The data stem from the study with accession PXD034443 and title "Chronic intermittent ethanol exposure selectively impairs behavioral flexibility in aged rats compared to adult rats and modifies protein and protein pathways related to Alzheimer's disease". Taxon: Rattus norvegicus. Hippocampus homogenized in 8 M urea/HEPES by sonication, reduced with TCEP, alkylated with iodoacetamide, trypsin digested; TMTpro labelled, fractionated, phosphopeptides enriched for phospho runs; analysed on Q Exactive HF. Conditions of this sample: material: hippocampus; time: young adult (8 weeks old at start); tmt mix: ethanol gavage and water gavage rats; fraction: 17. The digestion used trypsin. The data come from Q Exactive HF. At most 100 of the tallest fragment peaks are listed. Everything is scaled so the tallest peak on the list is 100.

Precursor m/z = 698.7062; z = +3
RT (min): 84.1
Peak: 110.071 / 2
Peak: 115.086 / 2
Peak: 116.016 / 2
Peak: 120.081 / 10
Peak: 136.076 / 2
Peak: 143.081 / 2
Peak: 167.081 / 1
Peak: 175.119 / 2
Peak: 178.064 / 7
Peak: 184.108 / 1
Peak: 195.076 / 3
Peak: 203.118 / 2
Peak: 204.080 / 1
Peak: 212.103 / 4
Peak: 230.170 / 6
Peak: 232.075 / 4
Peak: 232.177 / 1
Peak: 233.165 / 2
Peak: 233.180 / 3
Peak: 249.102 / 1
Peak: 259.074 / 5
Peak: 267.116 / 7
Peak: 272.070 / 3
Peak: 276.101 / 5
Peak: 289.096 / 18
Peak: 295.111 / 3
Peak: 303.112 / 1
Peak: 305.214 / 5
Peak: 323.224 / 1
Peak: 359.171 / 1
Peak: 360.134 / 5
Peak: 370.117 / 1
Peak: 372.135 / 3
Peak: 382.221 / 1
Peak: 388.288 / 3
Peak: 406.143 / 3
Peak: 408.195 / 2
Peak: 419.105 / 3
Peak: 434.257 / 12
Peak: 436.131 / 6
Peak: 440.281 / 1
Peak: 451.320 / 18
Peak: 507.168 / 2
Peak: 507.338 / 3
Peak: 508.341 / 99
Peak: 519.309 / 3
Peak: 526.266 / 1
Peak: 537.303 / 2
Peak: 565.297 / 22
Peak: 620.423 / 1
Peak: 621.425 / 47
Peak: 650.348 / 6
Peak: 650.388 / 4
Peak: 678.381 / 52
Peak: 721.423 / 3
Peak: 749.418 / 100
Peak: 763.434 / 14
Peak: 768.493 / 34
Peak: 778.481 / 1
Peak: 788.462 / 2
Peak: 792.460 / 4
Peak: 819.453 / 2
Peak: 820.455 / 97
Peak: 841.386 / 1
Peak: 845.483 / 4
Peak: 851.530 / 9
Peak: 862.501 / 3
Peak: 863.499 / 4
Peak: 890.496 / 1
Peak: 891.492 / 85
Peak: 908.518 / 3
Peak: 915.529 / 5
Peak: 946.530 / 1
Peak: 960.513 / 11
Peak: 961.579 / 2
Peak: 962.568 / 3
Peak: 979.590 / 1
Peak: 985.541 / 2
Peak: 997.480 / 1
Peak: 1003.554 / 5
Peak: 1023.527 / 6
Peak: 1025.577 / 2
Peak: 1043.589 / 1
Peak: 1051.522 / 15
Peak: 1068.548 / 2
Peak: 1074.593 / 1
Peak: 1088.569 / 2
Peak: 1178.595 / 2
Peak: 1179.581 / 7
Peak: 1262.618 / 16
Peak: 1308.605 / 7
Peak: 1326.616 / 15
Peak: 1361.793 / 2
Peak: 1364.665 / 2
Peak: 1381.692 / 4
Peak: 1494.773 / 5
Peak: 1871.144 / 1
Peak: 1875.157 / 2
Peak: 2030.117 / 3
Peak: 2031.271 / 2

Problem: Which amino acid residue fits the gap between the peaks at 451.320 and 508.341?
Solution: They sit 57.021 apart, and that matches glycine (G) (residue mass 57.021).

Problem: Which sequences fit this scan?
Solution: [TMTpro]-EMLAAAC[Carbamidomethyl]QM[Oxidation]FLGK[TMTpro]
Conf.: almost certain, 99%

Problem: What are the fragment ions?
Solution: [(115.09, "int(AA-CO)"), (120.08, "immonium F"), (143.08, "int(AA)"), (204.08, "int(AC[Carbamidomethyl]-CO)"), (232.08, "int(AC[Carbamidomethyl])"), (267.12, "int(M[Oxidation]F-CO)"), (276.10, "int(QM[Oxidation])"), (289.10, "int(C[Carbamidomethyl]Q)"), (295.11, "int(M[Oxidation]F)"), (303.11, "int(AAC[Carbamidomethyl])"), (305.21, "tag ion"), (360.13, "int(AC[Carbamidomethyl]Q)"), (408.20, "int(M[Oxidation]FL)"), (434.26, "b(1)"), (436.13, "int(C[Carbamidomethyl]QM[Oxidation])"), (451.32, "y(1)"), (507.17, "int(AC[Carbamidomethyl]QM[Oxidation])"), (508.34, "y(2)"), (537.30, "a(2)"), (565.30, "b(2)"), (621.43, "y(3)"), (650.39, "a(3)"), (678.38, "b(3)"), (721.42, "a(4)"), (749.42, "b(4)"), (768.49, "y(4)"), (792.46, "a(5)"), (820.46, "b(5)"), (851.53, "y(5)-CH4SO"), (863.50, "a(6)"), (891.49, "b(6)"), (915.53, "y(5)"), (979.59, "y(6)-CH4SO"), (1023.53, "a(7)"), (1043.59, "y(6)"), (1051.52, "b(7)"), (1179.58, "b(8)"), (1262.62, "b(9)-CH4SO"), (1308.61, "b(9)-H2O"), (1326.62, "b(9)")]

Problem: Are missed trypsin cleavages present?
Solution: No.

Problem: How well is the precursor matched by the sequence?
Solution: The computed m/z is 698.7062; the error is therefore 0.0 ppm.